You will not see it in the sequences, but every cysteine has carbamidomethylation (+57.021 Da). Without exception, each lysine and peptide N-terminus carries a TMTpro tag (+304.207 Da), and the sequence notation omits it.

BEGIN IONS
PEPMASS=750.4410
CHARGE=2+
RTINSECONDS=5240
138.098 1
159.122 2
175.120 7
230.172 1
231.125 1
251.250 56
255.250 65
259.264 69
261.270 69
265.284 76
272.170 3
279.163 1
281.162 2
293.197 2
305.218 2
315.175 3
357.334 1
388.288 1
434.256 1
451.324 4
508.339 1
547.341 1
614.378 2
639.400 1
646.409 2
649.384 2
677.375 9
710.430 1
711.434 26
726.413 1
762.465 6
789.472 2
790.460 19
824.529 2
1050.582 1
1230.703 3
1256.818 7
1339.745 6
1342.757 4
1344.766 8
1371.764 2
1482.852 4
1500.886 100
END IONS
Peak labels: y1 +K 451.324 | y2 +G 508.339 | y4 +SM 726.413 | b1 +E 434.256 | b2 +I 547.341 | b3 +V 646.409
Assignment: EIVQSMGK
Probability: 90%
Modifications: only the fixed ones
Calculated mass: 1498.8674 Da
Precursor error: +0.0 ppm
Explained intensity: 2%
Observed mass: 1498.867 Da
Residues whose order the peaks leave open: S5-M6

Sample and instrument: The sample was prepared from Cricetulus griseus. Sample details: run type: fraction series; strain: CHO-K1 GS; material: cells; extract: tryptic peptides, high pH reversed-phase fraction; fraction: fraction 3. Digestion was done with trypsin. The spectra were recorded on timsTOF Pro.